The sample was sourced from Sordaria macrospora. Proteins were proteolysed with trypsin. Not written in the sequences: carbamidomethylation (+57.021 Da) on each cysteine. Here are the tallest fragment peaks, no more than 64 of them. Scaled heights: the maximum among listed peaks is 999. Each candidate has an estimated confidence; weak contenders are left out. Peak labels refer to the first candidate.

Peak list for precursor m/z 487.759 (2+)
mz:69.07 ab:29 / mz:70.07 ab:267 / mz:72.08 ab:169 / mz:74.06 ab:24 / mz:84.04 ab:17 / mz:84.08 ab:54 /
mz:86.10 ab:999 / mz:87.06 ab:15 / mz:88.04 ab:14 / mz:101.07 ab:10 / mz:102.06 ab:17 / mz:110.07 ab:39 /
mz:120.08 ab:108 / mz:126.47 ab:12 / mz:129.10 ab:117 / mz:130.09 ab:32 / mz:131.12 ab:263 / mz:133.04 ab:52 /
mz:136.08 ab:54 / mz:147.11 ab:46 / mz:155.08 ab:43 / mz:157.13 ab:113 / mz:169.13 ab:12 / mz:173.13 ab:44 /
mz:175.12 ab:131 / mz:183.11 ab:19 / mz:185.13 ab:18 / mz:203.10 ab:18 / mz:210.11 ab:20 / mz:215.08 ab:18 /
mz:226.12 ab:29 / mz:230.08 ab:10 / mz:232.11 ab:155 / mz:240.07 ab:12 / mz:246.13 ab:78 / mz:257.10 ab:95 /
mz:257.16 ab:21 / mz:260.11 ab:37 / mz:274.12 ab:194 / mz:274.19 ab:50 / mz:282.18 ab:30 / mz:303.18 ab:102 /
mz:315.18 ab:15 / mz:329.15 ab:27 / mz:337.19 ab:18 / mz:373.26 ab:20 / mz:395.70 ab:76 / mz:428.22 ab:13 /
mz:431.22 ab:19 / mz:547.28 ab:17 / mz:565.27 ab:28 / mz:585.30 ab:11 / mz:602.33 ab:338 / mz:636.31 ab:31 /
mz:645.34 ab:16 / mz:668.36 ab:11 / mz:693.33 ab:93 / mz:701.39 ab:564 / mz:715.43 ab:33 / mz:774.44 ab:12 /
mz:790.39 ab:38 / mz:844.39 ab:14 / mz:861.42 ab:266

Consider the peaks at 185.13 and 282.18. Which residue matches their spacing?
Gap of 97.05 observed, consistent with residue mass 97.05 for proline (P).

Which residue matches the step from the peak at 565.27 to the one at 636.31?
The interval measures 71.04 and matches alanine (A), residue mass 71.04.

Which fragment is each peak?
86.10 imm(L/I), 70.07 imm(P), 175.12 y1, 157.13 a2, 120.08 imm(F), 303.18 y2, 693.33 y6, 395.70 y7++, 790.39 y7, 636.31 y5, 282.18 b3, 226.12 internal PGA, 565.27 y4, 185.13 b2, 84.04 imm(Q-NH3), 88.04 imm(D), 101.07 imm(Q)

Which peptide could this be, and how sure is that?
{"AIPGAFDQR": "95%"}

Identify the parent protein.
Peptidase S59 domain-containing protein (SMACR_03414, A0A8S8ZGR2), residues 1086 to 1094.

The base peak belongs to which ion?
You are looking at imm(L/I) at m/z 86.10, which corresponds to the immonium ion of leucine or isoleucine.

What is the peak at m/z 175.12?
Peak m/z 175.12 -> y1: the last residue (R), charge 1+.